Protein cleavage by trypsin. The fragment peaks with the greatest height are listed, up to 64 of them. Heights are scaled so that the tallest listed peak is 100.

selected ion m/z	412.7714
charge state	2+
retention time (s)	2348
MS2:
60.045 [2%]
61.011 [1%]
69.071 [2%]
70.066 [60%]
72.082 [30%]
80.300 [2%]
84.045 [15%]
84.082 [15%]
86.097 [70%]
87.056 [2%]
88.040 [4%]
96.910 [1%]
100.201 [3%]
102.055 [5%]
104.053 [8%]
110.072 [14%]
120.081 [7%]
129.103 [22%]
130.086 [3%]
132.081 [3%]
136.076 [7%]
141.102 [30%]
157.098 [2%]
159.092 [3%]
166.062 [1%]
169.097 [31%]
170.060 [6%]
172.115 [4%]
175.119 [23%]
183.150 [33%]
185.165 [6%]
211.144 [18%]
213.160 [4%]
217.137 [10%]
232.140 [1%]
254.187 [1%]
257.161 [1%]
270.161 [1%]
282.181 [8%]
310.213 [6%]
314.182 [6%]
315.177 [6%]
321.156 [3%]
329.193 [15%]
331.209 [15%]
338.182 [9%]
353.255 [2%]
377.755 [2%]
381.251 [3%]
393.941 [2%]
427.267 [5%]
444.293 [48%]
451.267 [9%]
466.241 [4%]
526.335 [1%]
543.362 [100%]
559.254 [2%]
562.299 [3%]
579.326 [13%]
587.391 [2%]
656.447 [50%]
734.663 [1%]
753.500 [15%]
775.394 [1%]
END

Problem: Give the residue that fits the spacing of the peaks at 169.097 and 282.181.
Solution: The peaks are 113.084 apart, matching leucine or isoleucine (L/I) with residue mass 113.084.

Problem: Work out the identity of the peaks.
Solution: 175.119 [y(1)+]; 331.209 [y(3)+]; 444.293 [y(4)+]; 543.362 [y(5)+]; 656.447 [y(6)+]; 753.500 [y(7)+]; 169.097 [b(2)+]; 282.181 [b(3)+]; 381.251 [b(4)+]; 257.161 [y(2)-NH3+]; 314.182 [y(3)-NH3+]; 427.267 [y(4)-NH3+]; 526.335 [y(5)-NH3+]; 141.102 [a(2)+]; 254.187 [a(3)+]; 353.255 [a(4)+]; 129.103 [internal GV-CO]; 157.098 [internal GV]; 183.150 [internal PI-CO]; 185.165 [internal IV-CO]; 211.144 [internal PI]; 213.160 [internal IV]; 310.213 [internal PIV]; 70.066 [Imm-P]; 72.082 [Imm-V]; 86.097 [Imm-L/I]

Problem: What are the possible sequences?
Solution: APIVIGVR
Certainty: almost certain, 99%

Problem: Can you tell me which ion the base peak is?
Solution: Peak at m/z 543.362, assigned y(5)+: the last 5 residues (VIGVR), charge 1+.

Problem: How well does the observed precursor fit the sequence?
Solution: The computed m/z is 412.7713; the error is therefore +0.3 ppm.

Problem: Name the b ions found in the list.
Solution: b2, b3 and b4.